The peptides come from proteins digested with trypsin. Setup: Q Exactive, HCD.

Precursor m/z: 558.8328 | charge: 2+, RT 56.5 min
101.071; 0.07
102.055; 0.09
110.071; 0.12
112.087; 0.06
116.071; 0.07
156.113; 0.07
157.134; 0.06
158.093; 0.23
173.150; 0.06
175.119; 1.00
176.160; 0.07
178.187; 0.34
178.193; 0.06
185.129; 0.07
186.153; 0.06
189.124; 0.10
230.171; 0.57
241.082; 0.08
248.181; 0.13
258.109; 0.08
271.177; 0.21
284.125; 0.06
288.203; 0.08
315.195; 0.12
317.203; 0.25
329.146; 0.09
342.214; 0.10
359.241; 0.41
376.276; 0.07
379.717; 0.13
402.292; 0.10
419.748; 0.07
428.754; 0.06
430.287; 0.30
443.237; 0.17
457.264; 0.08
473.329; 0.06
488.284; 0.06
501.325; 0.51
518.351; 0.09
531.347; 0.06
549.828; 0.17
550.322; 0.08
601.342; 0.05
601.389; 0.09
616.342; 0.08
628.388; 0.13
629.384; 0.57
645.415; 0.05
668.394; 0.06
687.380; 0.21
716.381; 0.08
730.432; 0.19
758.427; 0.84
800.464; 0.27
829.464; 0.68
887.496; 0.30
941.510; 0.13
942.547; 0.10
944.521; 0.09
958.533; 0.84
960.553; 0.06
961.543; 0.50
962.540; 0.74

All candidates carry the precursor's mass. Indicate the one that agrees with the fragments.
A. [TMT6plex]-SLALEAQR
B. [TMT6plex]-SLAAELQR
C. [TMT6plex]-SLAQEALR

C fits best. How many b and y ions match? 8 for A, 8 for B and 14 for C.

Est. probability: 99%
Fragment assignments:
- 175.119: y1
- 758.427: b5
- 829.464: b6
- 230.171: cleaved tag
- 629.384: b4
- 501.325: b3
- 359.241: y3
- 430.287: b2
- 800.464: y7
- 317.203: b1
- 158.093: y1-NH3
- 687.380: y6
- 271.177: y2-NH3
- 730.432: a5
- 549.828: precursor-H2O 2+
- 942.547: b7
- 402.292: a2
- 342.214: y3-NH3
- 102.055: E immonium
- 329.146: int(AQE)
- 601.389: a4
- 288.203: y2
- 616.342: y5
- 550.322: precursor-NH3 2+
- 258.109: int(QE)
- 185.129: int(LA)
- 101.071: Q immonium
- 473.329: a3
- 112.087: R-NH3 immonium
- 488.284: y4
- 157.134: int(LA-CO)